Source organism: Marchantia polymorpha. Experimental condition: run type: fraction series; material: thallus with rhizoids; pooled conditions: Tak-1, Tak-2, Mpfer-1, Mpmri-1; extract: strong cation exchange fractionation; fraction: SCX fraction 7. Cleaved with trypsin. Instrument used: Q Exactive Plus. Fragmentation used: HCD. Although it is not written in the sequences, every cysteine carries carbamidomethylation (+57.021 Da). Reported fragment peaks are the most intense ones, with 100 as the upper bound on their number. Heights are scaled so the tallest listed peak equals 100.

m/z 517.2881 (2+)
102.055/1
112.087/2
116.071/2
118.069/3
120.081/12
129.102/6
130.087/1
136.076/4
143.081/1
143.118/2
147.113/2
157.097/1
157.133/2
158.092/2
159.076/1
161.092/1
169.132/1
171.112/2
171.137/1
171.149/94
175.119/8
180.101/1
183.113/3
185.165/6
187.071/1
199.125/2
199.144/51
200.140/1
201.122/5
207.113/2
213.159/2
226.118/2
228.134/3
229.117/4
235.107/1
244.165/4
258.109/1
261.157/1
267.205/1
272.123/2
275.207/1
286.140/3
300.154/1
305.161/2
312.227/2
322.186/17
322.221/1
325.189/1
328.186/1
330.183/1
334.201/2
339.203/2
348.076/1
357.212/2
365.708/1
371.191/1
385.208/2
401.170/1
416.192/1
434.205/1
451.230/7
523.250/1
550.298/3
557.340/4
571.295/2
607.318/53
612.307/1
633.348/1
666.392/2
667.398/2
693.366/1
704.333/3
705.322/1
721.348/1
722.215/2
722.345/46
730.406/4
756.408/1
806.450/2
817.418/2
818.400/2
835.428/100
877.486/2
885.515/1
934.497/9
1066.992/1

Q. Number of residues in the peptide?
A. 9 residues long.

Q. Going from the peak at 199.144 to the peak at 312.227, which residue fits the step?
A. A residue mass of 113.084, that of leucine or isoleucine (L/I), matches the observed gap of 113.083.

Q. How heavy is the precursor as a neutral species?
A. By the relation M = (m/z − 1.00728) × 2, M is 1032.562 Da.

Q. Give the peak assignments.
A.
102.055,Imm-E
112.087,Imm-R-17
120.081,Imm-F
129.102,GV-28 internal
157.097,GV internal
158.092,y1-17
171.149,a2
175.119,y1
185.165,VL-28 internal
199.144,b2
201.122,LD-28 internal
213.159,VL internal
229.117,LD internal
272.123,DGV internal
286.140,LDG internal
305.161,y2-17
312.227,b3
322.186,y2
328.186,VLD internal
385.208,VLDG internal
434.205,y3-17
451.230,y3
550.298,y4
607.318,y5
704.333,y6-18
705.322,y6-17
722.345,y6
817.418,y7-18
818.400,y7-17
835.428,y7
934.497,y8

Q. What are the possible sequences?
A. VVLDGVEFR, probability 99%